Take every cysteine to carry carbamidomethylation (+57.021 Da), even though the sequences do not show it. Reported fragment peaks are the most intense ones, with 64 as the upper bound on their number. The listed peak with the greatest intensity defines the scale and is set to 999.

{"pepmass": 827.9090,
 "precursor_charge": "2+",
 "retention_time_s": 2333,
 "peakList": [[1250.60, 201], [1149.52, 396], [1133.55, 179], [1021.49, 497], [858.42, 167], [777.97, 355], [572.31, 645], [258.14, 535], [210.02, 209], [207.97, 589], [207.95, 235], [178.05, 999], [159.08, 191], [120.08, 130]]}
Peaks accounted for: y5 = 572.31 | b3 = 258.14 | y9 = 1021.49 | y12 = 1250.60 | b2 = 159.08 | y8 = 858.42 | immonium F = 120.08
Likeliest peptide: TGVFTGAYATNPVNDK (fairly high)
Modifications: none | Chemical formula: C73H111N19O25 | Calculated monoisotopic mass: 1653.7999 Da | Precursor error: +2.2 ppm | Matched intensity: 44% | Protein match: Leucine--tRNA ligase (leuS, A0A9R0P7W3) | Location: 385-400 | Species: Amycolatopsis mediterranei | Measured neutral mass: 1653.803 Da

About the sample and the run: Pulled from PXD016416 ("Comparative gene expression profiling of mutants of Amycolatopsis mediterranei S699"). This sample is of Amycolatopsis mediterranei S699 origin. The sample was digested using trypsin. The peptides were measured on Q Exactive.